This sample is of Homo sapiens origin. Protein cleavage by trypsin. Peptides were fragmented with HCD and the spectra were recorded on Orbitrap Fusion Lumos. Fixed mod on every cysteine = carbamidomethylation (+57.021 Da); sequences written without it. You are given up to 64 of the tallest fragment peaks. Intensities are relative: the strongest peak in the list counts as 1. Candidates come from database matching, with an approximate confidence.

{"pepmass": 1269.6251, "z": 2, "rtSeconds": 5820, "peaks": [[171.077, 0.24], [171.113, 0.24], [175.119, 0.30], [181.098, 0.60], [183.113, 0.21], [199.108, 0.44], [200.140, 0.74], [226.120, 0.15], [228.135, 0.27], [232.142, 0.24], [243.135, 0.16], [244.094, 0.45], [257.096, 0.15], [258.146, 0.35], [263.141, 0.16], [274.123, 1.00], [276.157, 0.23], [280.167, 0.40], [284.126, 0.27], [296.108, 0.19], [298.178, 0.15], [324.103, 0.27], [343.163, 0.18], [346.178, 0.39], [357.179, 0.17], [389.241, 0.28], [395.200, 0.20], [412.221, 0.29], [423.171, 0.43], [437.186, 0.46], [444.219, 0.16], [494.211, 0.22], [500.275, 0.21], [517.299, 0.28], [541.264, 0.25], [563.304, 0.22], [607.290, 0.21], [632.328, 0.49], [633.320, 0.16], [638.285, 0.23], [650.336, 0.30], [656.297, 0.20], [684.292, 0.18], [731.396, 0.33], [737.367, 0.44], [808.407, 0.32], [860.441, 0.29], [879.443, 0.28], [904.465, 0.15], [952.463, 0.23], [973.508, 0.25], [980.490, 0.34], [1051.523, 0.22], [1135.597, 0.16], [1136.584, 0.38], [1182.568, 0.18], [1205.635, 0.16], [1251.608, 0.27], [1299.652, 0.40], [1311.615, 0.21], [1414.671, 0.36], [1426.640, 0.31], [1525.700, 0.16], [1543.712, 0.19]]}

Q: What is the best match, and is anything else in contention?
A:
1. NIPTVNENLEN(+0.98)YYLEVN(+0.98)QLEK	0.98

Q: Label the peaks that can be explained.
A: 200.140 -> a2, 228.135 -> b2, 258.146 -> y2-18, 276.157 -> y2, 280.167 -> int(PTV-18), 298.178 -> int(PTV), 343.163 -> int(VNE), 357.179 -> int(ENL), 389.241 -> y3, 412.221 -> int(PTVN), 500.275 -> y4-17, 517.299 -> y4, 541.264 -> int(PTVNE), 632.328 -> y5, 650.336 -> y10(2+), 731.396 -> y6, 860.441 -> y7, 1136.584 -> y9, 1299.652 -> y10, 1414.671 -> y11, 1525.700 -> y12-18, 1543.712 -> y12

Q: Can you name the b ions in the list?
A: b2.

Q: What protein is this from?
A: Lumican (LUM, P51884), residues 268 to 288.

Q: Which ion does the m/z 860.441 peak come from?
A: m/z 860.441 is labelled y7, which refers to the last 7 residues (EVNQLEK), charge 1+.

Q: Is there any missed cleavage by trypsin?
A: No, none.